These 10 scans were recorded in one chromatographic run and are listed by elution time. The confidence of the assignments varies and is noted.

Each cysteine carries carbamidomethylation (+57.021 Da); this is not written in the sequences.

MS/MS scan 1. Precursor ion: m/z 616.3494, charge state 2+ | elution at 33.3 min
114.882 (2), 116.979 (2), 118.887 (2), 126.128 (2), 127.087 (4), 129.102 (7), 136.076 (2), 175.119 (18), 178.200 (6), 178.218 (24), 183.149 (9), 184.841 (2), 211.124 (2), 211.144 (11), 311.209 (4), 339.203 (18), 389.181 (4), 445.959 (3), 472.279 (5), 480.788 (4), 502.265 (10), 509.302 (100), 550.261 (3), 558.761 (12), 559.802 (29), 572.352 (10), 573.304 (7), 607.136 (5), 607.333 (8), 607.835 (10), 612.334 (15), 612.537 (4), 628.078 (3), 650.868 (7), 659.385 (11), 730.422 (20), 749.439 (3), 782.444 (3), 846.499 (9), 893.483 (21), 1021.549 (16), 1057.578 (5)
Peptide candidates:
1. KTPFGKAAAGQR - 0.60
2. something else - 0.40
Peak annotations: {"y1": 175.119, "y5": 502.265, "y6": 573.304, "b6": 659.385, "b7": 730.422, "b11": 1057.578, "prec-H2O++": 607.333, "prec-NH3++": 607.835}

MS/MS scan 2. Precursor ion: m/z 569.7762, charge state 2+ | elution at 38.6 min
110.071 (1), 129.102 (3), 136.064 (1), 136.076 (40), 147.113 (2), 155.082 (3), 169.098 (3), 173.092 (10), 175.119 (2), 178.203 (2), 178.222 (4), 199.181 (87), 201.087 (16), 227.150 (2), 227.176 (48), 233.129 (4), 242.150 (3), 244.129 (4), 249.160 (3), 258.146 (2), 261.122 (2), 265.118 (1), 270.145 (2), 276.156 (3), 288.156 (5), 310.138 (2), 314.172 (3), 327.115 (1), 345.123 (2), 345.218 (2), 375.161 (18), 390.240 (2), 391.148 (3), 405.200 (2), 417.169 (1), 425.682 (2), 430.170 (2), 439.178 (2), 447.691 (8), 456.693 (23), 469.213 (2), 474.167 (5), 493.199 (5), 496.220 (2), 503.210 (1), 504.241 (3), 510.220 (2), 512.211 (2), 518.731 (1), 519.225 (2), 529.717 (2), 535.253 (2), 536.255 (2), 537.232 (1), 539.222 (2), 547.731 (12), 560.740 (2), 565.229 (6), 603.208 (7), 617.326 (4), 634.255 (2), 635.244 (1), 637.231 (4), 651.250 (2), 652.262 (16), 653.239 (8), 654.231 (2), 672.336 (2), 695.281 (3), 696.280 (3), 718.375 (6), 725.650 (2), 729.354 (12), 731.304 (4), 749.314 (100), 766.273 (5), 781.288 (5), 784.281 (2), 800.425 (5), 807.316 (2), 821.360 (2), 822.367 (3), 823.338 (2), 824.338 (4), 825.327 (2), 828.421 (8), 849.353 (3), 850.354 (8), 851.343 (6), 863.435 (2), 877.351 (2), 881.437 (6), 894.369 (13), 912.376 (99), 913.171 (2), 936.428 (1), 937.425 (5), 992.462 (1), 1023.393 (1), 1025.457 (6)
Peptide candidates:
1. LIYPSCEEK - 0.99
Share of listed intensity explained: 67%
Peak annotations: {"y1": 147.113, "y2": 276.156, "y3": 405.200, "y4": 565.229, "y5": 652.262, "y6": 749.314, "y6++": 375.161, "y7": 912.376, "y7++": 456.693, "y8": 1025.457, "b2": 227.176, "b3": 390.240, "y1-H2O": 129.102, "y2-H2O": 258.146, "y5-H2O": 634.255, "y6-H2O": 731.304, "y7-H2O": 894.369, "y7-H2O++": 447.691, "a2": 199.181, "YP-CO internal": 233.129, "YP internal": 261.122, "PSC-H2O internal": 327.115, "PSC internal": 345.123, "PSCE internal": 474.167, "PSCEE internal": 603.208, "immonium Y": 136.076}
Apparently also in the isolation window: LRTEGDGVYTLNNEK [z=3] - y4 504.241, y5 617.326, b6 672.336, y6 718.375, b7 729.354, b8 828.421, y7 881.437

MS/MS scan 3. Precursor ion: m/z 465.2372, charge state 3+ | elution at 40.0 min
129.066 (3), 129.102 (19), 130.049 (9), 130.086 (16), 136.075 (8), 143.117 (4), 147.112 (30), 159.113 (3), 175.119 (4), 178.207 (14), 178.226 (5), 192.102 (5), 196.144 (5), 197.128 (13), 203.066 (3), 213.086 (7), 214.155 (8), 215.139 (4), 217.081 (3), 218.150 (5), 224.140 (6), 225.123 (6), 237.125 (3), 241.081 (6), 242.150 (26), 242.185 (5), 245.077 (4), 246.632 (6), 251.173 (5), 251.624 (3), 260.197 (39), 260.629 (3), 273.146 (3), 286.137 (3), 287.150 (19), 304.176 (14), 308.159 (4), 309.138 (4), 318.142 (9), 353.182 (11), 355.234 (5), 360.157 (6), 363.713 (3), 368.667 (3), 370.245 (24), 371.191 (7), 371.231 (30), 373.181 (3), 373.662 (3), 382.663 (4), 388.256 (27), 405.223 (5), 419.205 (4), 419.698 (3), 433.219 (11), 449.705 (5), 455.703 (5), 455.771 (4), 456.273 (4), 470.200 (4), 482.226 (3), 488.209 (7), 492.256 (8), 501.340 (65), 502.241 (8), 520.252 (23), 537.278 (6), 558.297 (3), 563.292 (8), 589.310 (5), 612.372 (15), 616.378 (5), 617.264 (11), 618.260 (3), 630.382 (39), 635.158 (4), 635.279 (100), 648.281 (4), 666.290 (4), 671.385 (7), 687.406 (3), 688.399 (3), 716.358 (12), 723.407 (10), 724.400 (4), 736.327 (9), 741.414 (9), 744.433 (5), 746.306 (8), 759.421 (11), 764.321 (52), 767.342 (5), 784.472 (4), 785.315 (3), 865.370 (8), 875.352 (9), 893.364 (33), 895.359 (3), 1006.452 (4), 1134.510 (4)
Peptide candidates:
1. FRESDEEIQIK - 0.99
Share of listed intensity explained: 74%
Peak annotations: {"y1": 147.112, "y2": 260.197, "y3": 388.256, "y4": 501.340, "y4++": 251.173, "y5": 630.382, "y6": 759.421, "b2": 304.176, "b3": 433.219, "b4": 520.252, "b4++": 260.629, "b5": 635.279, "b5++": 318.142, "b6": 764.321, "b6++": 382.663, "b7": 893.364, "b8": 1006.452, "b9": 1134.510, "y1-H2O": 129.102, "y1-NH3": 130.086, "y2-H2O": 242.185, "y3-H2O": 370.245, "y3-NH3": 371.231, "y5-H2O": 612.372, "y6-H2O": 741.414, "b2-NH3": 287.150, "b4-H2O": 502.241, "b4-H2O++": 251.624, "b5-H2O": 617.264, "b5-H2O++": 309.138, "b6-H2O": 746.306, "b6-H2O++": 373.662, "b7-H2O": 875.352, "a3": 405.223, "a4": 492.256, "a6": 736.327, "a7": 865.370, "SD internal": 203.066, "IQ-CO internal": 214.155, "ES internal": 217.081, "IQ internal": 242.150, "DE internal": 245.077, "EIQ-H2O internal": 353.182, "IQI internal": 355.234, "EIQ internal": 371.191, "RES internal": 373.181, "RESD internal": 488.209}

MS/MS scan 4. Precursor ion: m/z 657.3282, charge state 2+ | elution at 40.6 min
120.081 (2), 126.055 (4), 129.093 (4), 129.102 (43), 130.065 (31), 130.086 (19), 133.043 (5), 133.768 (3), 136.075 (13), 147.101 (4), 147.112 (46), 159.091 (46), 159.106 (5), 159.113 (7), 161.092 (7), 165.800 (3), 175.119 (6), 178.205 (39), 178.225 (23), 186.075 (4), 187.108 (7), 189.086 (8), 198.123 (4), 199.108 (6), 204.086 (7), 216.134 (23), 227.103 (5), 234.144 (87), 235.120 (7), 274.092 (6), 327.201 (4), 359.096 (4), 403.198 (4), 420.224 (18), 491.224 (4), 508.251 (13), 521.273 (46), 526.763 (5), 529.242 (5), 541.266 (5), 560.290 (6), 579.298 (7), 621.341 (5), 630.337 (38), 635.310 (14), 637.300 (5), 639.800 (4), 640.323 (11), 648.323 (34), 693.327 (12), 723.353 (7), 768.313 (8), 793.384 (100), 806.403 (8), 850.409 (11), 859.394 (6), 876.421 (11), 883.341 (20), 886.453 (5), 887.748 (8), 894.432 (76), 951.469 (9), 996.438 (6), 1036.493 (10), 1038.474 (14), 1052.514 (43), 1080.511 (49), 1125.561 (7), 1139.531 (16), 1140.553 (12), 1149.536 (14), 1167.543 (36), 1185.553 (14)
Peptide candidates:
1. TSYRIGDTWSK - 0.99
Share of listed intensity explained: 64%
Peak annotations: {"y1": 147.112, "y2": 234.144, "y3": 420.224, "y4": 521.273, "y6": 693.327, "y7": 806.403, "y9": 1125.561, "b2": 189.086, "b4": 508.251, "b5": 621.341, "b7": 793.384, "b8": 894.432, "b9": 1080.511, "b10": 1167.543, "y1-H2O": 129.102, "y1-NH3": 130.086, "y2-H2O": 216.134, "y3-NH3": 403.198, "b4-NH3": 491.224, "b8-H2O": 876.421, "b10-H2O": 1149.536, "a2": 161.092, "a9": 1052.514, "prec-H2O++": 648.323, "immonium Y": 136.075, "immonium W": 159.091}

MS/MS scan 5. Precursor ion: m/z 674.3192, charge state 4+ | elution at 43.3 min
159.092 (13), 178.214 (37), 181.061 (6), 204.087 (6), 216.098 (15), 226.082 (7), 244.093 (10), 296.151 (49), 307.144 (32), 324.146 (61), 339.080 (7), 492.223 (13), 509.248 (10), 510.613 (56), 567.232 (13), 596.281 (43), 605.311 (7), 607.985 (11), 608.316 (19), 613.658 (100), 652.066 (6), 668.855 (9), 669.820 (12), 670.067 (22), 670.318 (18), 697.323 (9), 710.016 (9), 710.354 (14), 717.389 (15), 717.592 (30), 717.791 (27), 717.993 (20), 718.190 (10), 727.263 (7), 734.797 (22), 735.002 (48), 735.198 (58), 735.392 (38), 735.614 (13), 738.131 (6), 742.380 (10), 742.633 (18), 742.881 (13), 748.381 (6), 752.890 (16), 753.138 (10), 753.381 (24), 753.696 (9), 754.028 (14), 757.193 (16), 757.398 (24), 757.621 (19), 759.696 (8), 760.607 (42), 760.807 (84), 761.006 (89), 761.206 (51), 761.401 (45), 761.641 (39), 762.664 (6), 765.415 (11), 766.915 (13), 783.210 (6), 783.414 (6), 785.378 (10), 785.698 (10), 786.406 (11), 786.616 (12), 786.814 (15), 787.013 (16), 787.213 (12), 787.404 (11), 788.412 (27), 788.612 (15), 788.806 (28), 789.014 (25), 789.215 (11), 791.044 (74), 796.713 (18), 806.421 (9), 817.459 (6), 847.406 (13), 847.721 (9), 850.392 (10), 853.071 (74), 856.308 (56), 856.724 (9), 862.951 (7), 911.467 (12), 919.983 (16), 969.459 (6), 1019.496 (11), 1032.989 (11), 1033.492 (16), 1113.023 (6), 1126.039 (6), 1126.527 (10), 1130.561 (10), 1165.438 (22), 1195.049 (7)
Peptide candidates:
1. HWNECEPPDSRRPSEIVIGQCK - 0.99
Share of listed intensity explained: 35%
Peak annotations: {"y2": 307.144, "y4": 492.223, "y5": 605.311, "y7": 817.459, "y13++": 765.415, "y13+++": 510.613, "y16++": 919.983, "y16+++": 613.658, "y18+++": 710.016, "y20+++": 791.044, "y21+++": 853.071, "b2": 324.146, "b4": 567.232, "b5": 727.263, "b6": 856.308, "b9": 1165.438, "b17+++": 697.323, "b19+++": 754.028, "b20+++": 796.713, "y15-NH3++": 862.951, "y16-NH3++": 911.467, "a2": 296.151, "prec-H2O++++": 669.820, "prec-NH3++++": 670.067, "immonium W": 159.092, "prec-NH3++++ isotope": 670.318, "y18+++ isotope": 710.354}

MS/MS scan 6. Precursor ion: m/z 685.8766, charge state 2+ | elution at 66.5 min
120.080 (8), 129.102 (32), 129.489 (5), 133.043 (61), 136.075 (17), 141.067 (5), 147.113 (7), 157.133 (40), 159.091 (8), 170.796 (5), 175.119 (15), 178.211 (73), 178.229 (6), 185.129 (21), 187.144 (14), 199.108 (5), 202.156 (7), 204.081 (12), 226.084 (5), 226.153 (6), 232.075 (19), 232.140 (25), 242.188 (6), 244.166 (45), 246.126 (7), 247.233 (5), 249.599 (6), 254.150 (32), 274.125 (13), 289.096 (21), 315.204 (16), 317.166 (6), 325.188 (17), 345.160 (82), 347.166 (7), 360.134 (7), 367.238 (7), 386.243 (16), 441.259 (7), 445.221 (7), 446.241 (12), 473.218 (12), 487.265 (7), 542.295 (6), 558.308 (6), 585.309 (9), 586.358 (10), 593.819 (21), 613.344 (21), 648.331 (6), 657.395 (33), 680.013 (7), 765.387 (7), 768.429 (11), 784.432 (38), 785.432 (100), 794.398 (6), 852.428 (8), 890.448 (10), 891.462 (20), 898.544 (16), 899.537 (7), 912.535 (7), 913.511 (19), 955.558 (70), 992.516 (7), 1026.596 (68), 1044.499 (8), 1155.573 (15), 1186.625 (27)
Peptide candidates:
1. ALCAGLQATVAAPK - 0.99
Share of listed intensity explained: 49%
Peak annotations: {"y1": 147.113, "y2": 244.166, "y3": 315.204, "y4": 386.243, "y6": 586.358, "y7": 657.395, "y9": 898.544, "y10": 955.558, "y11": 1026.596, "y12": 1186.625, "y12++": 593.819, "b2": 185.129, "b3": 345.160, "b5": 473.218, "y1-H2O": 129.102, "y8-NH3": 768.429, "y9-NH3++": 441.259, "y12-NH3++": 585.309, "a2": 157.133, "a3": 317.166, "a5": 445.221, "CAG internal": 289.096, "immonium C(cam)": 133.043}

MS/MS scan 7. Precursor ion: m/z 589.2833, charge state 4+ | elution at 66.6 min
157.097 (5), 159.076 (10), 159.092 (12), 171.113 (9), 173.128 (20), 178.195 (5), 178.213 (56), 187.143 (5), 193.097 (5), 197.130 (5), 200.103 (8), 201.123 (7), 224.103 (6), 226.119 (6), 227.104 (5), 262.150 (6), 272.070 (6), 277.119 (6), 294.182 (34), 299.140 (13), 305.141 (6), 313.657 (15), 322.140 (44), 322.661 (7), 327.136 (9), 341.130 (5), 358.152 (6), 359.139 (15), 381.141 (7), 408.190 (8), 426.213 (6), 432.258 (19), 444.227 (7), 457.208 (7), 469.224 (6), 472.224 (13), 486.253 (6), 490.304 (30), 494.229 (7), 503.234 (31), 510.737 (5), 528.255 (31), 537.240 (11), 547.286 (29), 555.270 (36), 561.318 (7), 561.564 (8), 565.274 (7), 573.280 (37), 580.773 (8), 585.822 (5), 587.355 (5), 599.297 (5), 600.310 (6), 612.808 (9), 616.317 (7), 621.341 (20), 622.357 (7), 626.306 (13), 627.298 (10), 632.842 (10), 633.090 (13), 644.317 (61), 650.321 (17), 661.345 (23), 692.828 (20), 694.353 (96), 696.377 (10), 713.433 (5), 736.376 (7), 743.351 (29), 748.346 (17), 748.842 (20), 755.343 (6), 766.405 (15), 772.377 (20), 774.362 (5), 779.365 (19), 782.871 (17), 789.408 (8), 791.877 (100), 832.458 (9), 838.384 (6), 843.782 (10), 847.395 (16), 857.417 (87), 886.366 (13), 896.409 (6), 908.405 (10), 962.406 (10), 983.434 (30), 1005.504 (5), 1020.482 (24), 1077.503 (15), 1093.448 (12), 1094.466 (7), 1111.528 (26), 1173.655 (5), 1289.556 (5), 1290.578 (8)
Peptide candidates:
1. KNGWSAQPTCIKSCDMPVFK - 0.99
Share of listed intensity explained: 42%
Peak annotations: {"y2": 294.182, "y3++": 197.130, "y4": 490.304, "y5": 621.341, "y6": 736.376, "y7": 896.409, "y8": 983.434, "y9": 1111.528, "y10++": 612.808, "y11++": 692.828, "y12++": 743.351, "y13++": 791.877, "y13+++": 528.255, "b4": 486.253, "b5": 573.280, "b6": 644.317, "b6++": 322.661, "b7": 772.377, "y13-H2O++": 782.871, "y14-NH3++": 847.395, "b2-NH3": 226.119, "b4-NH3": 469.224, "b5-H2O": 555.270, "b6-H2O": 626.306, "b6-NH3": 627.298, "b6-H2O++": 313.657, "b7-NH3": 755.343, "b8-H2O++": 426.213, "PTC-H2O internal": 341.130, "NGW internal": 358.152, "PTC internal": 359.139, "PTCI internal": 472.224, "immonium W": 159.092}
Apparently also in the isolation window: TGYYFDGISR [z=2] - b2 159.076, y2 262.150, b3 322.140, y4 432.258, y5 547.286, y6 694.353, y7 857.417, y8 1020.482, y9 1077.503

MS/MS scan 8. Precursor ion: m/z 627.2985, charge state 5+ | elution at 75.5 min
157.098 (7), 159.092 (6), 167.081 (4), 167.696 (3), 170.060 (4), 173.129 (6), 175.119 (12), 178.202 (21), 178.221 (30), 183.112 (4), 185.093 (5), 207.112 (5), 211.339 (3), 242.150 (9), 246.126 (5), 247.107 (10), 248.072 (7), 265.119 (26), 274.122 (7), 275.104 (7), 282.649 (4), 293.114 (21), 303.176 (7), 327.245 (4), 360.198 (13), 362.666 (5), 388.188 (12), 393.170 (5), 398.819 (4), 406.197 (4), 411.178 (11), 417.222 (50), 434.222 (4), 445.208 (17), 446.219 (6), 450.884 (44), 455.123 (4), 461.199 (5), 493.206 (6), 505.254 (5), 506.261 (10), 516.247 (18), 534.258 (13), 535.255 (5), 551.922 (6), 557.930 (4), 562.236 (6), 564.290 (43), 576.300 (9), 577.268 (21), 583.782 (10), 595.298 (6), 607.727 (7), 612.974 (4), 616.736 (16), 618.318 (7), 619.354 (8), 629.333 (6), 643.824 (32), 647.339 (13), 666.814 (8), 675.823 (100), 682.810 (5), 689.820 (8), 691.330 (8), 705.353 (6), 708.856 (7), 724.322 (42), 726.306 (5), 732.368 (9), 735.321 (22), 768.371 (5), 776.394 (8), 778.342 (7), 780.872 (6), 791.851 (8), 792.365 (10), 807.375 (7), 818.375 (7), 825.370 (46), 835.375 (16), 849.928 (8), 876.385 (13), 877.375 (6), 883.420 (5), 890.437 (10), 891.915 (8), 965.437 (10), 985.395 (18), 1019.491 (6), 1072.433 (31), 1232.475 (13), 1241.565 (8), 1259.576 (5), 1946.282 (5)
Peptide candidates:
1. WSHPPSCIKTDCLSLPSFENAKPM(ox)GEK - 0.99
Share of listed intensity explained: 32%
Peak annotations: {"y5": 577.268, "y6": 705.353, "y7": 776.394, "y8": 890.437, "y9": 1019.491, "y10++": 583.782, "y12++": 675.823, "y12+++": 450.884, "y13++": 732.368, "b2": 274.122, "b3": 411.178, "b8": 965.437, "b12++": 735.321, "b13++": 791.851, "b14++": 835.375, "b15++": 891.915, "y12-CH4SO++": 643.824, "y12-H2O++": 666.814, "b3-H2O": 393.170, "b12-H2O++": 726.306, "b15-NH3++": 883.420, "a2": 246.126, "immonium W": 159.092}
Apparently also in the isolation window: EYLGAICSCTCFGGQR [z=3] - y1 175.119, b2 293.114, y2 303.176, y3 360.198, b3 406.197, y4 417.222, b5 534.258, y5 564.290, b6 647.339, y6 724.322, b7 807.375, y7 825.370, y8 985.395, y9 1072.433

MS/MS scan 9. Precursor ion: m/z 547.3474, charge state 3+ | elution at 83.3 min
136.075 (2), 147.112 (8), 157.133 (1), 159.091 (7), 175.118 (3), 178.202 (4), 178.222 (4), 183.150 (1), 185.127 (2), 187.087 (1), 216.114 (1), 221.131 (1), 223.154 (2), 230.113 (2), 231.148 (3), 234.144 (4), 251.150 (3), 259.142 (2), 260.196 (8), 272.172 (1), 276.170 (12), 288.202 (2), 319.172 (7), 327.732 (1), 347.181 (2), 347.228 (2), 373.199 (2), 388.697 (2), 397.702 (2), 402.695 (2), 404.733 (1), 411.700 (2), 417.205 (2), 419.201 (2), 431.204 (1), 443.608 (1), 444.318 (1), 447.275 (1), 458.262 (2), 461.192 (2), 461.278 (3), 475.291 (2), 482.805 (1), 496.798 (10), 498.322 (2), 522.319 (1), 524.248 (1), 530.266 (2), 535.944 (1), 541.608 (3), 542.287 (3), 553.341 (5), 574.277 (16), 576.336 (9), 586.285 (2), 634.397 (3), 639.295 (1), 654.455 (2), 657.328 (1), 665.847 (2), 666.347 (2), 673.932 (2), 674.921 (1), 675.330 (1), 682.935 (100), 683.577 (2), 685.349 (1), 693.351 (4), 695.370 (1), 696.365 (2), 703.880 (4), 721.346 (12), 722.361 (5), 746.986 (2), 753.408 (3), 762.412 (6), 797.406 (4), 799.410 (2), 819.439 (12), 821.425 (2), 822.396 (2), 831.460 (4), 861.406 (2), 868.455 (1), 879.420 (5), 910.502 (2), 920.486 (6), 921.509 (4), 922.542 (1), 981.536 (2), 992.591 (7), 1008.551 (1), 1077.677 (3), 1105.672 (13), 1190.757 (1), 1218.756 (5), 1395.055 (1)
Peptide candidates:
1. FKPIRTGVSPLALIK - 0.99
Share of listed intensity explained: 34%
Peak annotations: {"y1": 147.112, "y2": 260.196, "y4": 444.318, "y6": 654.455, "y6++": 327.732, "y13++": 682.935, "y14++": 746.986, "y14+++": 498.322, "b2": 276.170, "y13-H2O++": 673.932, "b2-NH3": 259.142}

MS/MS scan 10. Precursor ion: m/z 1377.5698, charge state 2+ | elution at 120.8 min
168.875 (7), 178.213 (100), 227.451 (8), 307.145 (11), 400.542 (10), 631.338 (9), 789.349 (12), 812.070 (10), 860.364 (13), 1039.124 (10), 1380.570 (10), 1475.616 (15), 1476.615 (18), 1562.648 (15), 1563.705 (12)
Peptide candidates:
1. CSNPDVYGADISPNMLCAGYFDCK - 0.60
2. something else - 0.40
Peak annotations: {"y2": 307.145, "y7": 860.364, "y12": 1475.616, "y13": 1562.648, "y12 isotope": 1476.615}

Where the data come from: Organism(s): Macaca mulatta. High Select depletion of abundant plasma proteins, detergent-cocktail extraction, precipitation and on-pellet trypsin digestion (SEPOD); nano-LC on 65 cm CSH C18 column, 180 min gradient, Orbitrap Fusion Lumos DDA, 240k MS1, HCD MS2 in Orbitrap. Recorded for this sample: material: depleted plasma; health: cortical injury of primary motor cortex; time: 14 days after injury (before second infusion). Proteins were subjected to digestion with trypsin. Spectra from Orbitrap Fusion Lumos, fragmentation method HCD.